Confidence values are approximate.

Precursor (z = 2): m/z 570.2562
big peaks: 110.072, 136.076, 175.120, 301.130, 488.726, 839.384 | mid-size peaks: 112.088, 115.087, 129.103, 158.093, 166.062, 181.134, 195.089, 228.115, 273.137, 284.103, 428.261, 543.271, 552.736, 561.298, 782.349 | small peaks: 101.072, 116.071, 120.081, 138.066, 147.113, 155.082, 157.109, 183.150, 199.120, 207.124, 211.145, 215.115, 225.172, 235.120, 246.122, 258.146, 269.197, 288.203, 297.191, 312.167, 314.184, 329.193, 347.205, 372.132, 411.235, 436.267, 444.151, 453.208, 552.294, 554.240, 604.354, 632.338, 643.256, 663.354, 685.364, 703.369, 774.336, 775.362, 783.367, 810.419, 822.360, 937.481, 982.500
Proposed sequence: YHGGNC[+57.0215]YLR
Certainty: 99%
Molecular formula: C49H70N16O14S
Calculated monoisotopic mass: 1138.4978 Da
Precursor error: +0.0 ppm
Cleavages seen: 4 of 8
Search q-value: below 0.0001
Protein: glutamine--tRNA ligase (NCU07926, Q7S9Z2)
Precursor neutral mass: 1138.498 Da
Marked peaks:
  110.072 imm. H
  112.088 imm. R-NH3
  136.076 imm. Y
  157.109 y1-H2O
  158.093 y1-NH3
  175.120 y1
  195.089 int HG
  273.137 a2
  288.203 y2
  301.130 b2
  488.726 y8++
  822.360 y7-NH3
  839.384 y7

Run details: organism=Neurospora crassa. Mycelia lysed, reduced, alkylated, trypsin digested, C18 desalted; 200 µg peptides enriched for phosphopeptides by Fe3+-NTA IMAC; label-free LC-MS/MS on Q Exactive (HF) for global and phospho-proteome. Conditions of this sample: strain: FGSC 2489; genotype: wild type; medium: Vogel's salts, pre-grown on 2% sucrose; treatment: D-xylose; dose: 2 mM; time: 2 minute. Proteolysis was carried out with trypsin.